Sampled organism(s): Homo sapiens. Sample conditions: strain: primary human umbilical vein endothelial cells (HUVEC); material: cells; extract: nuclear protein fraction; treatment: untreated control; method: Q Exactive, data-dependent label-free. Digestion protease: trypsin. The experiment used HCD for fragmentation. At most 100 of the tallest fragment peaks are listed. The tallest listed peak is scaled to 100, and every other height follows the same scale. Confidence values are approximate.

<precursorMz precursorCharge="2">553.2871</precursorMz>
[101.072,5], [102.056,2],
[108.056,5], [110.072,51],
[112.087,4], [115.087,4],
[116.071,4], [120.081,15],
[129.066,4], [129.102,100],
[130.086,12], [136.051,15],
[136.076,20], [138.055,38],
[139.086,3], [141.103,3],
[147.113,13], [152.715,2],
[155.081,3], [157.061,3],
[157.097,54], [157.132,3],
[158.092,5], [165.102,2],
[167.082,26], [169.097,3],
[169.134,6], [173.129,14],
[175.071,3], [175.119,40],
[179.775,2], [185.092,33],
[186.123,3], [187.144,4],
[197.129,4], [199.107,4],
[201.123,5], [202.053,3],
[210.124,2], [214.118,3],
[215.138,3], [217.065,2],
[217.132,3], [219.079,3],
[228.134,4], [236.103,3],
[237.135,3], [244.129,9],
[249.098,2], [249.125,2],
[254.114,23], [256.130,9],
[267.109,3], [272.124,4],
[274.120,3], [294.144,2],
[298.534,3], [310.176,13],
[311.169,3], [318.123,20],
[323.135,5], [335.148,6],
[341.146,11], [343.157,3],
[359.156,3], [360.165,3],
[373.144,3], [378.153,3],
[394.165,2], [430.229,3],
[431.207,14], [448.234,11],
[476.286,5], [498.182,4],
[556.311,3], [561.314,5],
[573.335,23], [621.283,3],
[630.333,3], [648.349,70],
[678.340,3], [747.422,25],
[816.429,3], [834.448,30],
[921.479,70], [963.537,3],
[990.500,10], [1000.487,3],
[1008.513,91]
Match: PSSSVSLLC(+57.02)R
Match probability: 0.99
Formula: C45H80N14O16S | Mass error: -0.1 ppm | Intensity explained: 56% | Cleavages seen: 9 of 9 | Precursor neutral mass: 1104.560 Da
Peak labels:
112.087: immonium R-NH3
157.061: internal-SS-H2O
157.097: a2
158.092: y1-NH3
167.082: b2-H2O
173.129: internal-SL-CO
175.071: internal-SS
175.119: y1
185.092: b2
201.123: internal-SL
244.129: a3
254.114: b3-H2O
272.124: b3
274.120: internal-LC(+57.02)
318.123: y2-NH3
335.148: y2
341.146: b4-H2O
359.156: b4
431.207: y3-NH3
448.234: y3
561.314: y4
630.333: y5-H2O
648.349: y5
747.422: y6
834.448: y7
921.479: y8
990.500: y9-H2O
1008.513: y9